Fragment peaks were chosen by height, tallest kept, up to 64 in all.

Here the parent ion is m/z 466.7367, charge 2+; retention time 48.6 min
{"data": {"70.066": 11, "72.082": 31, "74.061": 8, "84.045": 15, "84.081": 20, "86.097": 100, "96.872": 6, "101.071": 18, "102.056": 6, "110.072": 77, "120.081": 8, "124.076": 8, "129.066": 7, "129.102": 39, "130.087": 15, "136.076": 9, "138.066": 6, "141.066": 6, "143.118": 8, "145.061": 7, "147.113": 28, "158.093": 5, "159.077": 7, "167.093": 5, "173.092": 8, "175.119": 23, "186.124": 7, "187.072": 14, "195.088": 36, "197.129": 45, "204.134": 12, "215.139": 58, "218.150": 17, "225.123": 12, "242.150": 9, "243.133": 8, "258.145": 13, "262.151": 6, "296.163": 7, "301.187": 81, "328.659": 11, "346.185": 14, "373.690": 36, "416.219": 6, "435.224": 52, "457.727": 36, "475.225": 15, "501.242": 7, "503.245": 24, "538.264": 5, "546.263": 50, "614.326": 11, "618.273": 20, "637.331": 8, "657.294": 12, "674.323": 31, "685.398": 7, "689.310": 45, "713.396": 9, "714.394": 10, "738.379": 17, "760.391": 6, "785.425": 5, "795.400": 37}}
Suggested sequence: SGLQAEGNR as its M+1 isotope
Estimated confidence: high
Next best: HGTVEAYR, very low
Modified residues: none | Molecular formula: C36H62N14O15 | Calculated mass: 930.4519 Da | Share of listed intensity explained: 25% | Bonds covered: 6 of 8
Assignments (first sequence): 84.045 (immonium E-H2O); 86.097 (immonium L/I); 101.071 (immonium Q); 102.056 (immonium E); 145.061 (b2); 158.093 (y1-NH3); 175.119 (y1); 258.145 (b3); 328.659 (y6-H2O++); 346.185 (y3); 475.225 (y4); 546.263 (y5); 657.294 (y6-NH3); 674.323 (y6)
Another precursor seems to contribute: EIADSDPGK (2+), giving 147.113 (y1); 204.134 (y2); 243.133 (b2); 301.187 (y3); 503.245 (y5); 618.273 (y6); 689.310 (y7)

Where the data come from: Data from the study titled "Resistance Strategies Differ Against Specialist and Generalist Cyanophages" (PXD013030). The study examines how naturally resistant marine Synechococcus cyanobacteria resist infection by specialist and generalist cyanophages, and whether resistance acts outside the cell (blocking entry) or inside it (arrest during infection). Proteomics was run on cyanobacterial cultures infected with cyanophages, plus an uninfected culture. Conditions of this sample: organism: Synechococcus; treatment: cyanophage infection. Proteolysis was carried out with trypsin. Measured on Q Exactive (HCD).